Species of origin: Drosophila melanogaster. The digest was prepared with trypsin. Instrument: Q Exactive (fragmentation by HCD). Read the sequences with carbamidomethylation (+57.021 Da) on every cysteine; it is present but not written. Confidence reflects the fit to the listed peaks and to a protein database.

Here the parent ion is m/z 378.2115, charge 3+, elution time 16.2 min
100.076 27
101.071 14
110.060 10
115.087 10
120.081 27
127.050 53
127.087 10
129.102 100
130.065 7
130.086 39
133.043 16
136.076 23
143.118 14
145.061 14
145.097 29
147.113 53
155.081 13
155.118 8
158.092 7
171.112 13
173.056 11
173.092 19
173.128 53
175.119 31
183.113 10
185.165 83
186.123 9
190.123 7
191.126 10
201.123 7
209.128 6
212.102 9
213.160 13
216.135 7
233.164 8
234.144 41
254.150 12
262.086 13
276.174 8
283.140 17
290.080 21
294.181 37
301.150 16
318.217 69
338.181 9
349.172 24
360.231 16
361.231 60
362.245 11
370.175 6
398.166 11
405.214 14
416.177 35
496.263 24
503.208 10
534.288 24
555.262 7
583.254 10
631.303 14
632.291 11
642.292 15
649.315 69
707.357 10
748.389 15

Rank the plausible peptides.
1. LVATVDGKDSK [confident, 99%]

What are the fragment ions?
- y1-H2O, 129.10
- a2, 185.17
- y6, 649.32
- y1, 147.11
- y2, 234.14
- y1-NH3, 130.09
- int. DGKD, 416.18
- y5, 534.29
- y3, 349.17
- int. DGK, 301.15
- y7, 748.39
- y6-H2O, 631.30
- b2, 213.16
- y6-NH3, 632.29
- y2-H2O, 216.14